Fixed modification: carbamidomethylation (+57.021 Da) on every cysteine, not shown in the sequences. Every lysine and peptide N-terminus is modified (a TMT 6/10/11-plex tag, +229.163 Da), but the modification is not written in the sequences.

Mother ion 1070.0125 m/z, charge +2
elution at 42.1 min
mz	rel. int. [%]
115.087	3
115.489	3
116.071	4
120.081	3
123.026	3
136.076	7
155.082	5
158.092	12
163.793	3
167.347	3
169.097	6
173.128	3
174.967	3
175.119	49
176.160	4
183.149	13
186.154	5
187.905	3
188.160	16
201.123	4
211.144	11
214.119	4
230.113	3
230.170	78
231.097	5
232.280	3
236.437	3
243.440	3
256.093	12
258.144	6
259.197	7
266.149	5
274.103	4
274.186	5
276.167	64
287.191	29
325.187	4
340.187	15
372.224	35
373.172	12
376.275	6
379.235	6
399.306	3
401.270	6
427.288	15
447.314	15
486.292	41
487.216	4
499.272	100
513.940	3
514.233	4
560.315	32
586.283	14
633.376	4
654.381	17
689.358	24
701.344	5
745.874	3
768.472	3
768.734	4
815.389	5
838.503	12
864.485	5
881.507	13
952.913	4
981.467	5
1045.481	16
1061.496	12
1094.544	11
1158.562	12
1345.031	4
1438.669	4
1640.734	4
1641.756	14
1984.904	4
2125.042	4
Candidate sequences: {"GPDW[+15.9949]NTELYEEGGATVR": "fairly high"}
Modified residues: oxidation on W4
Formula: C90[13C]4H140N23[15N]O33
Theoretical neutral mass: 2138.0119 Da
Mass error: -0.7 ppm
Share of listed intensity explained: 46%
Bonds covered: 10 of 16
Protein: Phosphorylase b kinase regulatory subunit alpha, skeletal muscle isoform (Phka1, P18826)
Protein positions: 792-808
Organism: Mus musculus
Measured neutral mass: 2138.010 Da
Order not shown by the fragments: P2-D3, T6-E7, Y9-E10, G12-T15
Marked peaks:
Imm-Y 136.076
y1-NH3 158.092
y1 175.119
internal-GAT 230.113
cleaved tag 230.170
a1 259.197
y2 274.186
b1 287.191
b3 499.272
y6 560.315
y7 689.358
b4 701.344
b5 815.389
y9 981.467
b7 1045.481
prec-NH3++ 1061.496
y10 1094.544
b8 1158.562
y13 1438.669

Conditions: The sample analysed here came from Mus musculus. Conditions of this sample: strain: C57BL/6 background; material: tibialis anterior muscle; health: mixed: healthy and Duchenne muscular dystrophy models; time: 80 weeks of age; multiplexed genotypes: wild type, mdx, mdx52 (3 mice each); fraction: IEF fraction 16. The sample was digested using trypsin. Mass spectrometer: Q Exactive. Fragmentation method: HCD.